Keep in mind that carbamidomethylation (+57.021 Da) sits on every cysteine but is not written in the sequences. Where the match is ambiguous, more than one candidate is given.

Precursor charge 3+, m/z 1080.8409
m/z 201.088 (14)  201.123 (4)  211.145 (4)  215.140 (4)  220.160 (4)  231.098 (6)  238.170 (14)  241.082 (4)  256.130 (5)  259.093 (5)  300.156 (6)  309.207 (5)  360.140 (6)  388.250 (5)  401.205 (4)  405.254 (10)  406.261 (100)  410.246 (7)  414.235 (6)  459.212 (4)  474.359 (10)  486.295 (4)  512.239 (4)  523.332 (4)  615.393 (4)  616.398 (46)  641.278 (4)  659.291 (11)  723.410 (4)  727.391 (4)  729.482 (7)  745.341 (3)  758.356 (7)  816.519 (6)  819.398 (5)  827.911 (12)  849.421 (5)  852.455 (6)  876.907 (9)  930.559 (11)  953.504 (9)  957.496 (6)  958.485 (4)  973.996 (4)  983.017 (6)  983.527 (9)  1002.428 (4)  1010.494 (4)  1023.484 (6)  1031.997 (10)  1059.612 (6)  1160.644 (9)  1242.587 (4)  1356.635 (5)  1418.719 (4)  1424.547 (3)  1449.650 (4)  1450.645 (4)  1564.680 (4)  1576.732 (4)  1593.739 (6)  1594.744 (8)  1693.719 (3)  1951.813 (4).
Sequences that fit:
1) AEVTEEVEDGK[Label:2H(4)]EEDEEEETENSLPIPASK[Label:2H(4)] [0.99]
Modifications: a SILAC label on K11 and a SILAC label on K29 | Monoisotopic mass: 3239.4816 Da | Mass error: +5.9 ppm | Explained intensity: 65% | Bond coverage: 20 of 28 | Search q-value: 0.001 | Taxon: Homo sapiens | Precursor neutral mass: 3239.501 Da | Residues the ladder does not order: A1-E2, E8-D9, G10-E13, P24-I25, S28-K29
What each peak is:
m/z 201.088 (14)(b2)  201.123 (4)(internal-VT)  211.145 (4)(internal-LP)  215.140 (4)(?)  220.160 (4)(y2-H2O)  231.098 (6)(internal-TE)  238.170 (14)(y2)  241.082 (4)(internal-EE-H2O)  256.130 (5)(internal-PAS)  259.093 (5)(internal-EE)  300.156 (6)(b3)  309.207 (5)(y3)  360.140 (6)(internal-TEE)  388.250 (5)(y4-H2O)  401.205 (4)(b4)  405.254 (10)(?)  406.261 (100)(y4)  410.246 (7)(?)  414.235 (6)(?)  459.212 (4)(internal-EVTE)  474.359 (10)(?)  486.295 (4)(?)  512.239 (4)(b5-H2O)  523.332 (4)(?)  615.393 (4)(?)  616.398 (46)(y6)  641.278 (4)(b6-H2O)  659.291 (11)(b6)  723.410 (4)(?)  727.391 (4)(?)  729.482 (7)(y7)  745.341 (3)(?)  758.356 (7)(b7)  816.519 (6)(y8)  819.398 (5)(?)  827.911 (12)(?)  849.421 (5)(?)  852.455 (6)(?)  876.907 (9)(?)  930.559 (11)(y9)  953.504 (9)(?)  957.496 (6)(?)  958.485 (4)(?)  973.996 (4)(?)  983.017 (6)(?)  983.527 (9)(?)  1002.428 (4)(b9)  1010.494 (4)(?)  1023.484 (6)(?)  1031.997 (10)(?)  1059.612 (6)(y10)  1160.644 (9)(y11)  1242.587 (4)(?)  1356.635 (5)(?)  1418.719 (4)(y13)  1424.547 (3)(?)  1449.650 (4)(b13)  1450.645 (4)(b13 M+1)  1564.680 (4)(b14)  1576.732 (4)(y28-NH3++)  1593.739 (6)(?)  1594.744 (8)(?)  1693.719 (3)(b15)  1951.813 (4)(b17).

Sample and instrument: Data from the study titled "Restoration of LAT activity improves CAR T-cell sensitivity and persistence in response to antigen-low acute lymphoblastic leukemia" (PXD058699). Sample: Homo sapiens. Experimental condition: strain: Jurkat (CD22BBz CAR clone) co-incubated with NALM6; material: cells; time: 15 min co-incubation; extract: phosphopeptides (TiO2 and Fe-NTA enrichment); fraction: high pH fraction 11. Enzymatic digestion was performed using trypsin. Mass spectrometer: Q Exactive HF-X. Fragmentation method: HCD.